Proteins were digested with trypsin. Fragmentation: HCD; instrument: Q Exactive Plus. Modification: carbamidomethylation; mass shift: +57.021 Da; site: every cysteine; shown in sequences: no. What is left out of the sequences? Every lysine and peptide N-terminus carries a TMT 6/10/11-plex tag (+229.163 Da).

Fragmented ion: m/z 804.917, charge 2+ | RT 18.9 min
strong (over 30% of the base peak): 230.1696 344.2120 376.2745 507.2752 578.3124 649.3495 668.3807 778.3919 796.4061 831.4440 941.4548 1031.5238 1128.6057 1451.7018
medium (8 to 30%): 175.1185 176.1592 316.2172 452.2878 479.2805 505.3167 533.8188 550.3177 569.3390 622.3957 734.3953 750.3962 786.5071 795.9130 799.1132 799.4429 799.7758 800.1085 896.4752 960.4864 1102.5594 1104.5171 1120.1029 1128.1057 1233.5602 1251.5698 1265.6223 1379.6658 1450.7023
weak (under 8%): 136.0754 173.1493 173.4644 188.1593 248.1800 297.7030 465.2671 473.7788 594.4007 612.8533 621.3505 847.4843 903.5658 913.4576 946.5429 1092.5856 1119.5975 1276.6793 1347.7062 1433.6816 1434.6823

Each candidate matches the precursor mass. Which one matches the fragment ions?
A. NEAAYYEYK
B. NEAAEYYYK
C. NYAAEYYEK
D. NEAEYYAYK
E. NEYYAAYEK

It's C: NYAAEYYEK. b and y ions matched: 8 for A, 4 for B, 16 for C, 4 for D and 8 for E.

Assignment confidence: 0.99
Peak identities:
m/z 136.0754: imm. Y
m/z 230.1696: intact tag
m/z 316.2172: a1
m/z 344.2120: b1
m/z 376.2745: y1
m/z 479.2805: a2
m/z 505.3167: y2
m/z 507.2752: b2
m/z 550.3177: a3
m/z 578.3124: b3
m/z 621.3505: a4
m/z 649.3495: b4
m/z 668.3807: y3
m/z 750.3962: a5
m/z 778.3919: b5
m/z 795.9130: parent-H2O++
m/z 796.4061: parent-NH3++
m/z 831.4440: y4
m/z 913.4576: a6
m/z 941.4548: b6
m/z 960.4864: y5
m/z 1031.5238: y6
m/z 1102.5594: y7
m/z 1104.5171: b7
m/z 1233.5602: b8
m/z 1265.6223: y8